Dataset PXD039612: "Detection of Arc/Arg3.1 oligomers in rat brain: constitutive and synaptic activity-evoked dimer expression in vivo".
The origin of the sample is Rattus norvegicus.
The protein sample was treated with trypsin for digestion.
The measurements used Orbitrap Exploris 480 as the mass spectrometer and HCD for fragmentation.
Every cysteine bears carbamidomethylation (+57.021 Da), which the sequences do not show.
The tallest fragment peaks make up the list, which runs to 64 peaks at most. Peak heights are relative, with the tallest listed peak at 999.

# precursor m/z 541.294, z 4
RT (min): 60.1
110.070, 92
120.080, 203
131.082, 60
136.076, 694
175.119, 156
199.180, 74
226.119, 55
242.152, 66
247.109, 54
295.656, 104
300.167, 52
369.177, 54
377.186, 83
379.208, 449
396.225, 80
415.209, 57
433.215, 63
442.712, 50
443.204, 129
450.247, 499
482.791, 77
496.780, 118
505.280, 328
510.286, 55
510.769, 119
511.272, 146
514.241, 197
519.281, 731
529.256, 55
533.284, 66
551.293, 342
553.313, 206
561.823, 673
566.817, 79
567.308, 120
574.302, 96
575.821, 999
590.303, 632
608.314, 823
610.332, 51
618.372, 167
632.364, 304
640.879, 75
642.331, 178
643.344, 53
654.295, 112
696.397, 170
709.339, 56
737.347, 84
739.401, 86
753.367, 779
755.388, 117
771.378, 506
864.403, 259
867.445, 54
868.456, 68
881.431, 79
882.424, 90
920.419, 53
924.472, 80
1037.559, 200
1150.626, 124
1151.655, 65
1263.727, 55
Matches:
1) SAFHAKPQGLILQYGTAGFR	firm, 99%
PTMs: none; Backbone bonds with an ion: 14 of 19; Protein: Phosphoacetylglucosamine mutase (Pgm3, A6I1U8); Position in protein: 10-29; Organism: Rattus norvegicus; Order not shown by the fragments: S1-H4, P7-Q8, G18-F19
Interpreted peaks: 575.821 b11²⁺, 608.314 y6, 753.367 y7-H2O, 519.281 b10²⁺, 136.076 imm Y, 590.303 y6-H2O, 771.378 y7, 450.247 y4, 379.208 y3, 551.293 y5, 632.364 b12²⁺, 120.080 imm F, 1037.559 b10, 514.241 b5, 642.331 b6, 696.397 b13²⁺, 175.119 y1, 511.272 b10-NH3²⁺ M+1, 443.204 b4, 1150.626 b11, 567.308 b11-NH3²⁺, 510.769 b10-NH3²⁺, 295.656 y6-H2O²⁺, 110.070 imm H, 377.186 y7-H2O²⁺, 396.225 internal PQGL, 924.472 b9, 881.431 y8-H2O, 566.817 b11-H2O²⁺, 533.284 y5-H2O, 242.152 internal LQ, 433.215 y4-NH3, 131.082 a2, 415.209 a4, 226.119 internal PQ, 1263.727 b12, 867.445 b8